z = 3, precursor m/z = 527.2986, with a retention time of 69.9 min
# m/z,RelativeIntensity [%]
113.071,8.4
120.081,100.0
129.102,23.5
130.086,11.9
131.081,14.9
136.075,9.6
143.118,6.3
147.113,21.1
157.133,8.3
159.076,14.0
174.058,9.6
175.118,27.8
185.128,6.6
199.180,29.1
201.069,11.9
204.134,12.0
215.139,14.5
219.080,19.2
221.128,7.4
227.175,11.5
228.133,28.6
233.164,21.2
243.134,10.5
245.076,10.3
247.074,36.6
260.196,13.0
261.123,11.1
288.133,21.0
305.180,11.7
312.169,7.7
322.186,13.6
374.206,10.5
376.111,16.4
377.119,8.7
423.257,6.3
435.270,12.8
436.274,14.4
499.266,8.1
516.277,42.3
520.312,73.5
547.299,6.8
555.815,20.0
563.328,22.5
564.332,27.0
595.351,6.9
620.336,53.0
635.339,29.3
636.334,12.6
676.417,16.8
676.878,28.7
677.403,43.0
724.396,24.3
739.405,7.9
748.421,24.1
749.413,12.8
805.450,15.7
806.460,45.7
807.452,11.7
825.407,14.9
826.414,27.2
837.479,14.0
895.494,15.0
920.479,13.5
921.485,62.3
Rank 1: GGLIELLRPDPNTGK (99%)
Modifications: none
Formula: C69H118N20O22
Matched intensity: 20%
Cleavages seen: 7 of 14
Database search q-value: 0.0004
Precursor neutral mass: 1578.874 Da
Residues whose order the peaks leave open: G1-L3, L6-D10, P11-N12
Identified fragments: y1 (147.11) | y2 (204.13) | y3 (305.18) | y5 (516.28) | y10(2+) (555.82) | y11(2+) (620.34) | y12(2+) (676.88) | b3 (228.13) | y1-18 (129.10) | y1-17 (130.09) | y10-17(2+) (547.30)
Likely also present: MDELQLFR, charge 2, m/z 526.27; its peaks: y1 (175.12) | b2 (247.07) | y2 (322.19) | y3 (435.27) | y4 (563.33) | y5 (676.42) | y6 (805.45) | y7 (920.48)

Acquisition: The digesting enzyme was trypsin. Peptides were fragmented with HCD and the spectra were recorded on Q Exactive HF-X.